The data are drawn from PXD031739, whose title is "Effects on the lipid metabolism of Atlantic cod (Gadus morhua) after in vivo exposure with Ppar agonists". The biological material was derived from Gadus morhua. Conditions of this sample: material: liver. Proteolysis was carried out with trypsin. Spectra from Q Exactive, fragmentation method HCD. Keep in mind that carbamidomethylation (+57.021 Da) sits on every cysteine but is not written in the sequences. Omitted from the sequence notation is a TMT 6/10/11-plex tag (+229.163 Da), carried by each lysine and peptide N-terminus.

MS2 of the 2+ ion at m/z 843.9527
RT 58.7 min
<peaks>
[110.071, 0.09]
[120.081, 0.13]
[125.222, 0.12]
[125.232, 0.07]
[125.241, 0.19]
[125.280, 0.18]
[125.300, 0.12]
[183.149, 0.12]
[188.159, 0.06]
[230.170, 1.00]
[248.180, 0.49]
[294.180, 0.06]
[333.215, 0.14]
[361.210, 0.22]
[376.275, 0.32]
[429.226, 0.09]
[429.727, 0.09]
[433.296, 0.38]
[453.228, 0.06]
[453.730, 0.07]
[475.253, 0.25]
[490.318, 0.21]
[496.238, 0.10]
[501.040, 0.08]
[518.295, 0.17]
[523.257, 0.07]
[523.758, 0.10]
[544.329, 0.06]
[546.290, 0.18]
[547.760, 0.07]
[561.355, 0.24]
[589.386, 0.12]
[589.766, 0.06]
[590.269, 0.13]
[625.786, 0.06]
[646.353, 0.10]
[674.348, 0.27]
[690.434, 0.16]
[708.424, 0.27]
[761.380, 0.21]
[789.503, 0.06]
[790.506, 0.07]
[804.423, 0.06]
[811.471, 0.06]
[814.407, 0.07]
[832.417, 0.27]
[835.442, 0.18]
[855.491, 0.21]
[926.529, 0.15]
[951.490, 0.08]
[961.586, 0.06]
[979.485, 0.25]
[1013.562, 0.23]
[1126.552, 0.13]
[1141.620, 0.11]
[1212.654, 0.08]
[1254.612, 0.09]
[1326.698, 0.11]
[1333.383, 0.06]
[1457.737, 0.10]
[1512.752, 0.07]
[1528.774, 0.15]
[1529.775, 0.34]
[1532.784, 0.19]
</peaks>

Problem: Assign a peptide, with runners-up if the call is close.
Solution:
* MNAQSAFFQGK 99%

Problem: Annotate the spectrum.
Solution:
376.275	y(1) +K
433.296	y(2) +G
561.355	y(3) +Q
708.424	y(4) +F
855.491	y(5) +F
926.529	y(6) +A
1013.562	y(7) +S
1141.620	y(8) +Q
1212.654	y(9) +A
1326.698	y(10) +N
361.210	b(1) +M
475.253	b(2) +N
546.290	b(3) +A
674.348	b(4) +Q
761.380	b(5) +S
832.417	b(6) +A
979.485	b(7) +F
1126.552	b(8) +F
1254.612	b(9) +Q
544.329	y(3)-NH3
814.407	b(6)-H2O
333.215	a(1)
518.295	a(3)
646.353	a(4)
804.423	a(6)
951.490	a(7)
835.442	p-NH3++
120.081	imm(F)
230.170	cleaved tag

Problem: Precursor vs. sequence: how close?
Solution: The calculated m/z equals 843.9555; accordingly, the error equals -3.4 ppm.

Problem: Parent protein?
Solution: Sterol carrier protein 2b (scp2b, A0A8C5D0G5), residues 209 to 219.

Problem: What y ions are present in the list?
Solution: y1, y2, y3, y4, y5, y6, y7, y8, y9 and y10.